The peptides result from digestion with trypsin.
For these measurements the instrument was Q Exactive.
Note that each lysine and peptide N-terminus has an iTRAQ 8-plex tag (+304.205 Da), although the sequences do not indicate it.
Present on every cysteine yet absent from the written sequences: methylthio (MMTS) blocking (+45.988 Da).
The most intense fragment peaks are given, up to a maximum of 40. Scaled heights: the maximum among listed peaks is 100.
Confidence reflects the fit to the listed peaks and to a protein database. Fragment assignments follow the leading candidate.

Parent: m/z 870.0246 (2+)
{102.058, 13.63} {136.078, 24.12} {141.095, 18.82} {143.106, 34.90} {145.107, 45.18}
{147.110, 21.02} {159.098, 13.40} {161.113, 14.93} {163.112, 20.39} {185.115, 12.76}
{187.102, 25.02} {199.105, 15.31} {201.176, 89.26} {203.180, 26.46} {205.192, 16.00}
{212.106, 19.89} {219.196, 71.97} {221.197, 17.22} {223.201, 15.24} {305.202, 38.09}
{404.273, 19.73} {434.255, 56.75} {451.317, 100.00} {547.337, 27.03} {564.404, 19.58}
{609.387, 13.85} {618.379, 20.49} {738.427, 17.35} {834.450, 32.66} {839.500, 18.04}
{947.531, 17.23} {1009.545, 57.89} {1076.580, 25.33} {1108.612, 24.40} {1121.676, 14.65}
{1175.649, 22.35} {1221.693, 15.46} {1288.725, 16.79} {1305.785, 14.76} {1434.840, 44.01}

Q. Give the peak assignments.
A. b1 at 434.26, y1 at 451.32, b2 at 547.34, y2 at 564.40, b3 at 618.38, b5 at 834.45, b6 at 947.53, b7 at 1076.58, y7 at 1121.68, b8 at 1175.65, b9 at 1288.73, y9 at 1305.79

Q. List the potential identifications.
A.
#1 ELATDIEVLK, firm

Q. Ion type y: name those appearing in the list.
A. y1, y2, y7 and y9.